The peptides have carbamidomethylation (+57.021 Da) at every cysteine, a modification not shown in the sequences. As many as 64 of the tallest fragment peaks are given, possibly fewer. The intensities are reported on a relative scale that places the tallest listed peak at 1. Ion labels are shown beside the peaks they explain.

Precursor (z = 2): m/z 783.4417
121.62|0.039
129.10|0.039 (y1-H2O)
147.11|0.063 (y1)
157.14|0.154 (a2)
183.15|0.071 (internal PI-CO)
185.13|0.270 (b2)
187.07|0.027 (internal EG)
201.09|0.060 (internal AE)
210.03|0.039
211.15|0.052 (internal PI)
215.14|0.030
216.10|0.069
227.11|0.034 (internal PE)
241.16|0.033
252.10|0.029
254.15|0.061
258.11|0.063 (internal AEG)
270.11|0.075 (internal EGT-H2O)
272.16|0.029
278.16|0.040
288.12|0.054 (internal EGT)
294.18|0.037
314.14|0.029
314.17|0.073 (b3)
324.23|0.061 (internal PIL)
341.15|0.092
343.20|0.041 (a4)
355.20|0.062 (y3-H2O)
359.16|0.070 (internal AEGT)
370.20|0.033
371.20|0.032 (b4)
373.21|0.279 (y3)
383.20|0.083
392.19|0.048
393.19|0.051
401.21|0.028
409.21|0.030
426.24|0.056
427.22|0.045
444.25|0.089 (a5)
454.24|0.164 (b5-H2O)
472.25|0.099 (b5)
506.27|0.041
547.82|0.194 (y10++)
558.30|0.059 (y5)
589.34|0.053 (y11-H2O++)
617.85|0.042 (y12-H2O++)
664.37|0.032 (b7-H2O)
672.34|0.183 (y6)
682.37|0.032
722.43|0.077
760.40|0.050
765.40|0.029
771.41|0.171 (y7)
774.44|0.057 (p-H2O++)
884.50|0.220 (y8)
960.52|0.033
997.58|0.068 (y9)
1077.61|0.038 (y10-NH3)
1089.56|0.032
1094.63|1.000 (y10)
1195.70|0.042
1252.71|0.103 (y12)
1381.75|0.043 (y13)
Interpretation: LAEGTPILVNGQPEK
Estimated confidence: 0.99
Also possible: n/a
Mods: none; Molecular formula: C69H116N18O23; Calculated monoisotopic mass: 1564.8461 Da; Precursor mass error: +14.5 ppm; Explained intensity: 77%; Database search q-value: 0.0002; Protein match: Aminotransferase (CKN69_10395, A0A7Z8CXB5); Neutral mass: 1564.869 Da

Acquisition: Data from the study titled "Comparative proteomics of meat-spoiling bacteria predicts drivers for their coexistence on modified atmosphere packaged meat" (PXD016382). Experimental condition: material: bacterial cells; medium: meat simulation medium; time: exponential growth phase. Cleavage enzyme: trypsin. Fragmentation by HCD; spectra measured on Q Exactive HF-X.